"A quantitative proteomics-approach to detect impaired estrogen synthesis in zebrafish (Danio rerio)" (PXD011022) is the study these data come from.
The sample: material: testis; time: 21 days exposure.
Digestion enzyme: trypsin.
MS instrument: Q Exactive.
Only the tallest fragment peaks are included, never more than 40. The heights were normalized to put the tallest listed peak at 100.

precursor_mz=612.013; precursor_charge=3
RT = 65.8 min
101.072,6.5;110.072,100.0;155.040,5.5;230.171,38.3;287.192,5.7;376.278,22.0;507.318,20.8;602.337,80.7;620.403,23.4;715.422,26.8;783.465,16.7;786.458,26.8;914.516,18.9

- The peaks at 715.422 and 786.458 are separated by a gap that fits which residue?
  The residue matching the gap of 71.036 is alanine (A), residue mass 71.037.

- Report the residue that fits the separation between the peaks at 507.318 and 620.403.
  The spacing comes out at 113.085. That corresponds to leucine or isoleucine (L/I), residue mass 113.084.

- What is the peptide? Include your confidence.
  [TMT6plex]-GISDLAQHYLMK[TMT6plex]
Assignment confidence: confident, 99%

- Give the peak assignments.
  y1 376.278, y2 507.318, y3 620.403, y4 783.465, b1 287.192, b4 602.337, b5 715.422, b6 786.458, b7 914.516, immonium Q 101.072, immonium H 110.072, whole tag 230.171

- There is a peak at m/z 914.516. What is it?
  For m/z 914.516, the assignment is b7: the first 7 residues (GISDLAQ), charge 1+.